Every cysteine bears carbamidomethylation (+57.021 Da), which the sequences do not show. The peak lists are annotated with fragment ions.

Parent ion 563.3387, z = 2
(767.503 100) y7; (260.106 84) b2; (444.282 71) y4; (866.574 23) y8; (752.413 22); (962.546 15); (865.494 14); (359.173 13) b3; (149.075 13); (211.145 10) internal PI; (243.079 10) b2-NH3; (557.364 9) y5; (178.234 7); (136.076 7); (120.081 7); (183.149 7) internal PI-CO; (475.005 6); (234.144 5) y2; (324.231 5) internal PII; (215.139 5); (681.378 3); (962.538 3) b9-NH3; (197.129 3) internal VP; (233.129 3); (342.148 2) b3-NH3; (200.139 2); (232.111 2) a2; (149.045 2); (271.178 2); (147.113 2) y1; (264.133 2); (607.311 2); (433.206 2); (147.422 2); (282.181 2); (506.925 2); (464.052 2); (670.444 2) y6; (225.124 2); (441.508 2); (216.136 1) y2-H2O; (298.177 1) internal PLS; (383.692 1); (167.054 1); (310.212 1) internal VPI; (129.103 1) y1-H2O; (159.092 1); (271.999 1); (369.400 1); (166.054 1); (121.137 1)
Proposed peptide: MQVPIIPLSK - 99%
Theoretical neutral mass: 1124.6628 Da
Mass error: +0.1 ppm
Intensity explained: 73%
Backbone bonds with an ion: 7 of 9
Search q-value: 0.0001
Measured neutral mass: 1124.663 Da
Residues whose order the peaks leave open: M1-Q2, P7-L8

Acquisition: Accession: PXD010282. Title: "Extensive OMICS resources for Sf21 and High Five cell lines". Species listed for the study: Spodoptera frugiperda and Trichoplusia ni. Sample details: strain: High Five; material: cells; extract: tryptic peptides, high pH reversed-phase prefractionated; method: MaxQuant Andromeda peak list, HCD FTMS. Digested with trypsin. Processing: isotope clusters collapsed and converted to charge 1; other peaks left as measured.